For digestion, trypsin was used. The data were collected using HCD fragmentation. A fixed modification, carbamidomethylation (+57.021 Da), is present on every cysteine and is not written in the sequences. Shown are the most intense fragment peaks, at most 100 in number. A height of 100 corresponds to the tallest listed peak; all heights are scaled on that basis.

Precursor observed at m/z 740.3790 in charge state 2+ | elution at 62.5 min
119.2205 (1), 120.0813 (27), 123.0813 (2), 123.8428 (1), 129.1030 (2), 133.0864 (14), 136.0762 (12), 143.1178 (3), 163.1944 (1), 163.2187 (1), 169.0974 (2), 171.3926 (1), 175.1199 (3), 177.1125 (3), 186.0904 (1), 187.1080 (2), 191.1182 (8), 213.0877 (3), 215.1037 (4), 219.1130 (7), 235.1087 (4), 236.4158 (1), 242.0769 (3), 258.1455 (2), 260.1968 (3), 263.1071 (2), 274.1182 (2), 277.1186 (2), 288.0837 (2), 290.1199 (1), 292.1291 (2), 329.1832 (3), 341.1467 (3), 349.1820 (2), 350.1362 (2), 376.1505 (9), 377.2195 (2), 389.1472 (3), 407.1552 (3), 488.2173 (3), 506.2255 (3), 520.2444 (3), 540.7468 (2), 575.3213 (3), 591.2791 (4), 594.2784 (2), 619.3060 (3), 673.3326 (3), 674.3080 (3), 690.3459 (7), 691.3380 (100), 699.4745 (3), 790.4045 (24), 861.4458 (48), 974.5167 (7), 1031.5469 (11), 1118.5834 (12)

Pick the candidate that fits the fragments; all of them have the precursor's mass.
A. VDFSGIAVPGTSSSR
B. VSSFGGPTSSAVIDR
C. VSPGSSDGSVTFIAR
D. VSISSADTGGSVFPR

VDFSGIAVPGTSSSR, listed as A.

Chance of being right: 99%
Explained peaks:
  120.0813 immonium F
  175.1199 y(1)
  187.1080 a(2)
  215.1037 b(2)
  235.1087 int FS
  258.1455 int SGI
  274.1182 int FSG-H2O
  292.1291 int FSG
  329.1832 int SGIA
  349.1820 y(3)
  350.1362 int DFS
  407.1552 int DFSG
  488.2173 b(5)-H2O
  506.2255 b(5)
  520.2444 y(5)-NH3
  594.2784 y(6)
  619.3060 b(6)
  673.3326 y(7)-H2O
  674.3080 y(7)-NH3
  690.3459 b(7)
  691.3380 y(7)
  790.4045 y(8)
  861.4458 y(9)
  974.5167 y(10)
  1031.5469 y(11)
  1118.5834 y(12)